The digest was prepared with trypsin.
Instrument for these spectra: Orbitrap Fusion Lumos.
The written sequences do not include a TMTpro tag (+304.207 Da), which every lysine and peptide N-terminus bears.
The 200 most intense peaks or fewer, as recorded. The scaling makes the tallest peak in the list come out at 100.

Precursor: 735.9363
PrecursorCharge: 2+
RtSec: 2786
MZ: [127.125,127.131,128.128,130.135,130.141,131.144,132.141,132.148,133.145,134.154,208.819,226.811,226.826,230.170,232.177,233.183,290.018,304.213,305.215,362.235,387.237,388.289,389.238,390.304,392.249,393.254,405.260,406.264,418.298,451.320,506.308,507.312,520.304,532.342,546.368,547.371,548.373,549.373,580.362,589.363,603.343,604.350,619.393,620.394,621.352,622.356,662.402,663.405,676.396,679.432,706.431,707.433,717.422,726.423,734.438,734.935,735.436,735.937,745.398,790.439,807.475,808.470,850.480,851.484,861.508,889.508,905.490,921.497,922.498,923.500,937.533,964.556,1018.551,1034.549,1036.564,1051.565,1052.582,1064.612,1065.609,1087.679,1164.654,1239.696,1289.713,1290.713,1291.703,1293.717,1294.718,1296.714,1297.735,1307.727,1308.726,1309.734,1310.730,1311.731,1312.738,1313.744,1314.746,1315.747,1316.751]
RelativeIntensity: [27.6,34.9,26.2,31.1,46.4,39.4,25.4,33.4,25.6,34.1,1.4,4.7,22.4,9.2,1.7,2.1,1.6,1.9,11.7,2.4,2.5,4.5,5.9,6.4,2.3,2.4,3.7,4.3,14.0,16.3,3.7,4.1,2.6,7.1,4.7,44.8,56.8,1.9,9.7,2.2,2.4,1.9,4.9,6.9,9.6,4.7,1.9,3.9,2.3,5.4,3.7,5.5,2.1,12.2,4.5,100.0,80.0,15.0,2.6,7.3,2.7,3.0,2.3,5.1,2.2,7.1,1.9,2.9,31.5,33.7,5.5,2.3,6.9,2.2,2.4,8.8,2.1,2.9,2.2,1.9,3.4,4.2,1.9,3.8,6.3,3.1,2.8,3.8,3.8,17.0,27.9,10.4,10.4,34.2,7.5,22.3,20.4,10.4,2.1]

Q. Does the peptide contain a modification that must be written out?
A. No, none to report.

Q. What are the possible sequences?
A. TTLSTDPK
Match confidence: very high

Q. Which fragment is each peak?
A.
127.125  reporter
127.131  reporter
128.128  reporter
130.135  reporter
130.141  reporter
131.144  reporter
132.141  reporter
132.148  reporter
133.145  reporter
134.154  reporter
305.215  cleaved tag
406.264  b1
451.320  y1
507.312  b2
548.373  y2
549.373  y2 isotope
620.394  b3
663.405  y3
679.432  a4
707.433  b4
735.937  precursor++
808.470  b5
851.484  y5
905.490  b6-H2O
923.500  b6
964.556  y6